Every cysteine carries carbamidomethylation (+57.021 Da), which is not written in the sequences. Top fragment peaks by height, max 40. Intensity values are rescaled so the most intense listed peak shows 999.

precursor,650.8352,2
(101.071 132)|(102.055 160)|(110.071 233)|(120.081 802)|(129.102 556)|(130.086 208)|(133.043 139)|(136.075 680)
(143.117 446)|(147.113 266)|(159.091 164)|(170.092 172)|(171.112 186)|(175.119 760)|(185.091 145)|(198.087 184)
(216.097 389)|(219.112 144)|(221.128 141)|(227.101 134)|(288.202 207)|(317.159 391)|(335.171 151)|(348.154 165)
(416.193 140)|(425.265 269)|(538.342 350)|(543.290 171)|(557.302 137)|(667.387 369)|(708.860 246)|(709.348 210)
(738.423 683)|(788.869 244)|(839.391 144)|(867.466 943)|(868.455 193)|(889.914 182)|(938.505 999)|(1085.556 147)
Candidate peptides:
1) GGTFAEAEIHLR (almost certain)
Elemental formula: C57H89N17O18; Share of listed intensity explained: 56%; Measured neutral mass: 1299.656 Da; Order not fixed by the main ion series: G1-T3
Fragment matches:
  175.119 y1
  288.202 y2
  425.265 y3
  538.342 y4
  667.387 y5
  738.423 y6
  867.466 y7
  938.505 y8
  543.290 y9^2
  216.097 b3
  198.087 b3-18
  416.193 b5-18
  219.112 internal FA
  348.154 internal FAE
  102.055 Imm-E
  110.071 Imm-H
  120.081 Imm-F

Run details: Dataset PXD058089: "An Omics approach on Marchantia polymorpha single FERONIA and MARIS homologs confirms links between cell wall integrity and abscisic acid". Sample from Marchantia polymorpha. Recorded for this sample: run type: fraction series; material: thallus with rhizoids; pooled conditions: Tak-1, Tak-2, Mpfer-1, Mpmri-1; extract: strong cation exchange fractionation; fraction: SCX fraction 8. The peptides come from proteins digested with trypsin. Recorded with HCD fragmentation (instrument: Q Exactive Plus).